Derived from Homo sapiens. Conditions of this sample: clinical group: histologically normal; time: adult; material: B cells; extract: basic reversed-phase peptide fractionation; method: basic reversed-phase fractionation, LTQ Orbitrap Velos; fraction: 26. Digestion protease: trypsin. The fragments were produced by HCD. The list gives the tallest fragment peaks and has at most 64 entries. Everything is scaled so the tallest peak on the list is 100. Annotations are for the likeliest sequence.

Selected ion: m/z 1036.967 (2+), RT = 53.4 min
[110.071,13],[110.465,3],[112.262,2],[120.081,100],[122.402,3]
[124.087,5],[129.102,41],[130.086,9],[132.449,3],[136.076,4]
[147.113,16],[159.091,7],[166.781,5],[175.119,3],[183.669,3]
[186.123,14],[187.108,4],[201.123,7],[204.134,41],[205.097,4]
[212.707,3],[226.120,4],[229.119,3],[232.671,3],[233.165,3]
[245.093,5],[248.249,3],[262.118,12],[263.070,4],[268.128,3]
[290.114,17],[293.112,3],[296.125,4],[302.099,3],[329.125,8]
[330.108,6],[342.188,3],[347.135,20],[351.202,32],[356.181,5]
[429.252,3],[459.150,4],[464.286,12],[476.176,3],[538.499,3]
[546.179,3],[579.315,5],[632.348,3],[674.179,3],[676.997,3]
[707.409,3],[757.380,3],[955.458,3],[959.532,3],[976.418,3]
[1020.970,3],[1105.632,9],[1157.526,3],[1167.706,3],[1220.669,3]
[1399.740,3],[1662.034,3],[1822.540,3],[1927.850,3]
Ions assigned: 147.11 y1, 204.13 y2, 351.20 y3, 464.29 y4, 579.32 y5, 707.41 y6, 1105.63 y9, 1220.67 y10, 129.10 y1-H2O, 130.09 y1-NH3, 186.12 y2-H2O, 187.11 y2-NH3, 201.12 internal-DL-CO, 205.10 internal-FG, 229.12 internal-DL, 302.10 internal-GED, 120.08 F immonium
Peptide: (+43.01)-N(+0.98)FGEDMDDERLKDLFGK
Estimated confidence: 85%
Runners-up: (+43.01)-NFGEDMDDERLKDLFGK with an M+1 precursor (15%)
The 1 Da shift has two readings: isotope or deamidation.
Chemical formula: C88H133N23O33S; Monoisotopic mass: 2071.9157 Da; Matched intensity: 59%; Bonds covered: 8 of 16